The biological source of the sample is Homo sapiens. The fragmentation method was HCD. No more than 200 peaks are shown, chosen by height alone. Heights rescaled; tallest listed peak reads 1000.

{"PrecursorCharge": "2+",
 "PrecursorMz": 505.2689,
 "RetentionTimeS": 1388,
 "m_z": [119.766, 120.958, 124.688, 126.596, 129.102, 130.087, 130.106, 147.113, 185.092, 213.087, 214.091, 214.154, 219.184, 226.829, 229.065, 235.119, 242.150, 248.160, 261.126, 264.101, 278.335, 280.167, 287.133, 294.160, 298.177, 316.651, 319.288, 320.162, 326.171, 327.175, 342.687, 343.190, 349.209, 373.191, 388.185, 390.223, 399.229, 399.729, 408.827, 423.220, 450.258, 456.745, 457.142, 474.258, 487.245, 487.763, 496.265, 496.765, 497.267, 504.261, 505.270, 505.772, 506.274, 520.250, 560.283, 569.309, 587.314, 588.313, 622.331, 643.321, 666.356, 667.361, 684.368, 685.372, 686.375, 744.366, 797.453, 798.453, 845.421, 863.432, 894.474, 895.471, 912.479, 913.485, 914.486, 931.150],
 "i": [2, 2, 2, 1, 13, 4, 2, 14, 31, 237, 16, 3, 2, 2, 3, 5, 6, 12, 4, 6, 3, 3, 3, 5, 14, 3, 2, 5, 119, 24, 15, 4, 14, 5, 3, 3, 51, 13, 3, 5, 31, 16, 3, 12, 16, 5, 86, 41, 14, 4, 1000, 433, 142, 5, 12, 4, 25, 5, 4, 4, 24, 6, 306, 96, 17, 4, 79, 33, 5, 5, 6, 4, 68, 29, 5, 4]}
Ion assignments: 147.11 (y1 +K), 248.16 (y2 +T), 349.21 (y3 +T), 450.26 (y4 +T), 587.31 (y5 +H), 294.16 (y5++), 684.37 (y6 +P), 342.69 (y6++), 797.45 (y7 +L), 399.23 (y7++), 912.48 (y8 +D), 456.75 (y8++), 213.09 (b2 +PD), 326.17 (b3 +L), 423.22 (b4 +P), 560.28 (b5 +H), 863.43 (b8 +TTT), 129.10 (y1-H2O), 130.09 (y1-NH3), 569.31 (y5-H2O), 666.36 (y6-H2O), 390.22 (y7-H2O++), 894.47 (y8-H2O), 643.32 (b6-H2O), 744.37 (b7-H2O), 845.42 (b8-H2O), 185.09 (a2), 298.18 (a3), 496.27 (p-H2O++), 505.27 (p++), 235.12 (internal-PH), 130.11 (y1-H2O 13C), 214.09 (b2 13C), 327.18 (b3 13C), 343.19 (y6++ 13C), 399.73 (y7++ 13C), 496.77 (p-H2O++ 13C), 497.27 (p-H2O++ 13C2), 505.77 (p++ 13C), 506.27 (p++ 13C2), 588.31 (y5 13C), 667.36 (y6-H2O 13C), 685.37 (y6 13C), 686.38 (y6 13C2), 798.45 (y7 13C), 895.47 (y8-H2O 13C), 913.49 (y8 13C), 914.49 (y8 13C2)
Possible identities:
  PDLPHTTTK [confident, 99%]
Mods: none
Molecular formula: C44H72N12O15
Mass error: -0.8 ppm
Explained intensity: 97%
Protein match: Protein kinase C and casein kinase substrate in neurons protein 1 (PACSIN1, Q9BY11)
Taxon: Homo sapiens
Order not fixed by the main ion series: none